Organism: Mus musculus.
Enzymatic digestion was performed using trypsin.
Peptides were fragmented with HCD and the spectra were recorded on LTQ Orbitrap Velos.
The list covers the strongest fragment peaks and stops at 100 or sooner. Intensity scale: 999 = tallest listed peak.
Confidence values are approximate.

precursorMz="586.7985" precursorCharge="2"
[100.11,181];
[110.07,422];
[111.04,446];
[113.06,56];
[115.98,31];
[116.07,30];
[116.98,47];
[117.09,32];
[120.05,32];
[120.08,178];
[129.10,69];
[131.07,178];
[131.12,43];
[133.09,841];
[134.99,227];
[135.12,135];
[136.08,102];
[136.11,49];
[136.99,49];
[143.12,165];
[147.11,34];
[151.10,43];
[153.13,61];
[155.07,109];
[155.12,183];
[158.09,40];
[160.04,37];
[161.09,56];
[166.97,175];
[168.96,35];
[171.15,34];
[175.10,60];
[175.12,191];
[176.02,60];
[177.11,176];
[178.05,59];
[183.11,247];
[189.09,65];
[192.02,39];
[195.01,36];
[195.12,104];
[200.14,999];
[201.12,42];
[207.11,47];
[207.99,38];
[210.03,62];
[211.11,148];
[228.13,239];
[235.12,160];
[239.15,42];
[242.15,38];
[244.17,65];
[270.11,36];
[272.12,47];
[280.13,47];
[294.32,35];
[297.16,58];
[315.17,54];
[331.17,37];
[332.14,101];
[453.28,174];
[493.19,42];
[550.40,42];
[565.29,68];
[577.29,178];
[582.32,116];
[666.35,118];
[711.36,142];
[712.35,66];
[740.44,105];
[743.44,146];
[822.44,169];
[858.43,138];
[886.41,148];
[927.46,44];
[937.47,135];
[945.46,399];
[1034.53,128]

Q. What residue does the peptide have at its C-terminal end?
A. K, lysine.

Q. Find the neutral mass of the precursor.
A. The expression (m/z − 1.00728) × 2 evaluates to 1171.582 Da.

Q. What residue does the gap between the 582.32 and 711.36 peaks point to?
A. Between the peaks lies a gap of 129.04, matching glutamate (E), for which the residue mass is 129.04.

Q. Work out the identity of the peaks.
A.
ion	m/z
y1 +K(+6.02)	153.13
y4 +SNV	453.28
y5 +E	582.32
y6 +E	711.36
y7 +F	858.43
y8 +S	945.46
b2 +NL	228.13
b3 +S	315.17
y1-H2O	135.12
y1-NH3	136.11
b2-NH3	211.11
b3-H2O	297.16
a2	200.14
internal SFEE	493.19
Imm-F	120.08

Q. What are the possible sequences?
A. NLSFEESNVK(+6.02) (confidence 99%)

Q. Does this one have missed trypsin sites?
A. The peptide contains none.